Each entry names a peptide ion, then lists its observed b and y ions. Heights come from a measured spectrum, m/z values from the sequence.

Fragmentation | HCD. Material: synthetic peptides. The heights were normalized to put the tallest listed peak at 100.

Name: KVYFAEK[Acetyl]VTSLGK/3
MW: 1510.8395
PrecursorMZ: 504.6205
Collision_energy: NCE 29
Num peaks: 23
147.113 5 y_1
204.134 24 y_2
228.171 2 b_2
253.153 3 y_5++
302.687 2 y_6++
317.218 13 y_3
387.740 10 y_7++
391.234 8 b_3
404.250 23 y_4
452.261 3 y_8++
454.747 4 b_7++
505.298 100 y_5
538.302 15 b_4
554.805 3 b_9++
561.314 1 y_10++
604.366 60 y_6
609.340 19 b_5
738.382 18 b_6
774.472 18 y_7
903.515 5 y_8
908.488 18 b_7
974.552 2 y_9
1007.556 2 b_8

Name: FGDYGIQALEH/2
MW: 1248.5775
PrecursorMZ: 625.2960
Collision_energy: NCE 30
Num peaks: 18
156.077 35 y_1
205.097 31 b_2
285.119 21 y_2
320.124 100 b_3
398.203 18 y_3
465.738 7 y_8++
469.241 33 y_4
483.187 4 b_4
540.209 13 b_5
597.299 33 y_5
653.293 5 b_6
710.383 22 y_6
767.405 80 y_7
781.352 2 b_7
852.389 2 b_8
930.468 27 y_8
1045.495 19 y_9
1102.516 30 y_10

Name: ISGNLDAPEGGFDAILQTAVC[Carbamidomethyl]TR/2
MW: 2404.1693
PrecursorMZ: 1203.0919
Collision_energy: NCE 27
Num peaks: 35
175.119 10 y_1
276.167 7 y_2
372.188 22 b_4
436.197 44 y_3
485.272 10 b_5
535.266 17 y_4
600.299 17 b_6
606.303 24 y_5
671.336 41 b_7
707.350 37 y_6
835.409 37 y_7
867.928 37 y_16++
897.431 7 b_9
903.446 20 y_17++
948.493 54 y_8
954.453 2 b_10
1011.474 2 b_11
1061.577 15 y_9
1103.034 5 y_21++
1132.614 17 y_10
1158.543 5 b_12
1247.641 15 y_11
1273.570 5 b_13
1344.607 7 b_14
1394.710 7 y_12
1451.731 12 y_13
1457.691 12 b_15
1508.753 22 y_14
1570.775 5 b_16
1637.795 5 y_15
1698.833 2 b_17
1734.848 100 y_16
1805.885 17 y_17
1870.918 2 b_19
1920.912 12 y_18

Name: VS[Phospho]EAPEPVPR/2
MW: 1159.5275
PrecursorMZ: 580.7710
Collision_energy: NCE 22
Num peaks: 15
175.119 3 y_1
267.074 4 b_2
272.172 13 y_2
347.698 15 y_6++
383.216 2 y_7++
396.117 5 b_3
467.154 29 b_4
468.293 19 y_4
597.336 3 y_5
693.249 4 b_6
694.388 100 y_6
765.425 13 y_7
889.370 3 b_8
894.468 7 y_8
1061.466 3 y_9

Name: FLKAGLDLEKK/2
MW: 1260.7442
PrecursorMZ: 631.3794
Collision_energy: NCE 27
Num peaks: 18
147.113 22 y_1
261.160 19 b_2
275.208 24 y_2
389.255 9 b_3
404.250 3 y_3
460.292 24 b_4
501.303 100 y_9++
517.334 18 y_4
557.845 21 y_10++
630.397 4 b_6
632.361 7 y_5
745.424 20 b_7
802.467 45 y_7
858.508 4 b_8
873.504 86 y_8
987.551 23 b_9
1001.599 52 y_9
1115.646 13 b_10